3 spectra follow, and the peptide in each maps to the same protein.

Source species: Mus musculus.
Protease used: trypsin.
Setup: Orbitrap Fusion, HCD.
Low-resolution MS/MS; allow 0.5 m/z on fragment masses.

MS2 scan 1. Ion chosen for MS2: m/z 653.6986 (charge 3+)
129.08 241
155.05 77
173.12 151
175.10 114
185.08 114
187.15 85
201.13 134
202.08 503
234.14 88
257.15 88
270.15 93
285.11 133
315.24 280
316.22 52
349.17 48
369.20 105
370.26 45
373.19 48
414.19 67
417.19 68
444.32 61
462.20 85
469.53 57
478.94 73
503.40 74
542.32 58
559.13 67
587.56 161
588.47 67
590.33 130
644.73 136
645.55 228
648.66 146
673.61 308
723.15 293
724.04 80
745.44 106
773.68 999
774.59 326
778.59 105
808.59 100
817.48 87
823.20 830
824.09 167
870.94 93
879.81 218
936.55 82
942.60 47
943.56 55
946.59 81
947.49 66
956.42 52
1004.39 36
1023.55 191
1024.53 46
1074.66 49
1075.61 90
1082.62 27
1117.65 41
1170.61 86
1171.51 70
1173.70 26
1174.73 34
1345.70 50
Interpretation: SNIVTVGDVKEINKTVSR
P(correct): 0.99
Also possible: none
Fragment ions: y1 = 175.10, b2-NH3 = 185.08, b2 = 202.08, b3 = 315.24, b4 = 414.19, y4-H2O = 444.32, y4 = 462.20, y10++ = 587.56, y5 = 590.33, y11++ = 644.73, y12++ = 673.61, y13++ = 723.15, y14++ = 773.68, y7 = 817.48, y15++ = 823.20, y16++ = 879.81, y17++ = 936.55, y8 = 946.59, y9 = 1074.66, y10 = 1173.70, y12 = 1345.70

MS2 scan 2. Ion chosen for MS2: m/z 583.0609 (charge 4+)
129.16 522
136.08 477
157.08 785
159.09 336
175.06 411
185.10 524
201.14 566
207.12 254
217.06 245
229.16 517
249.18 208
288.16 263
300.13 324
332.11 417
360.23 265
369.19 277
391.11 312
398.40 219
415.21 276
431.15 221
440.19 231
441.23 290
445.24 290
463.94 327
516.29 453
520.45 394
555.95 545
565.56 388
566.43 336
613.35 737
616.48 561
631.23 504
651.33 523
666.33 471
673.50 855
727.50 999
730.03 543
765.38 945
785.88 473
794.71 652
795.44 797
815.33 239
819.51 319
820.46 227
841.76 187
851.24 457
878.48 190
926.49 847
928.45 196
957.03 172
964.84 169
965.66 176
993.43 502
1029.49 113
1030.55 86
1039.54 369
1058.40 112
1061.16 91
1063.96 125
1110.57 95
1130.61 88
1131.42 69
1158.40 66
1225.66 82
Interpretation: ALCLDLLELNTTNEVFKQHK
P(correct): 0.99
Also possible: none
Fragment ions: y1-H2O = 129.16, a2 = 157.08, b2 = 185.10, b3 = 288.16, b5 = 516.29, y10++ = 616.48, b12++ = 651.33, y11++ = 673.50, y12++ = 730.03, y13++ = 794.71, y14++ = 851.24, y16++ = 964.84, y8 = 1029.49, y8 M+1 = 1030.55, y9 = 1130.61, y9 M+1 = 1131.42

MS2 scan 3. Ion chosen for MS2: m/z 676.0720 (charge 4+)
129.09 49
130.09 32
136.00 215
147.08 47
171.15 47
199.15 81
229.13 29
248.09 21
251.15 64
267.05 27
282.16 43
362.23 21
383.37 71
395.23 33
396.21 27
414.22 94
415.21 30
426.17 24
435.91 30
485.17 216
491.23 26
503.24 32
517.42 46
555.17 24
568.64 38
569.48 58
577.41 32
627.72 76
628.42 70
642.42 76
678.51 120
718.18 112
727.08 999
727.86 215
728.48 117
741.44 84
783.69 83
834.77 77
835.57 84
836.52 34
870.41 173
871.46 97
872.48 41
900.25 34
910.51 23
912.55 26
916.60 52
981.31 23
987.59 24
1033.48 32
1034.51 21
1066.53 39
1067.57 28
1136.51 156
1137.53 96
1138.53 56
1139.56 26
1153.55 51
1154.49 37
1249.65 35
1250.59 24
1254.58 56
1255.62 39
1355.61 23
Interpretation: LHYPMVEYCIPTTSGEDVRDFTK
P(correct): 0.99
Also possible: none
Fragment ions: y1-H2O = 129.09, immonium Y = 136.00, y1 = 147.08, y2 = 248.09, b2 = 251.15, y6++ = 383.37, y3 = 395.23, b3 = 414.22, b3 M+1 = 415.21, b7++ = 435.91, y13+++ = 485.17, y10++ = 577.41, y11++ = 627.72, b5 = 642.42, y12++ = 678.51, y13-H2O++ or y13-NH3++ = 718.18, y13++ = 727.08, b6 = 741.44, y14++ = 783.69, b7 = 870.41, b7 M+1 = 871.46, y16++ = 916.60, b8 = 1033.48, b8 M+1 = 1034.51, y9 = 1066.53, y9 M+1 = 1067.57, b9 = 1136.51, b9 M+1 = 1137.53, y10 = 1153.55, y10 M+1 = 1154.49, b10 = 1249.65, b10 M+1 = 1250.59, y11 = 1254.58, y11 M+1 = 1255.62, y12 = 1355.61

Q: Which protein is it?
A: Utrophin (Utrn, E9Q6R7).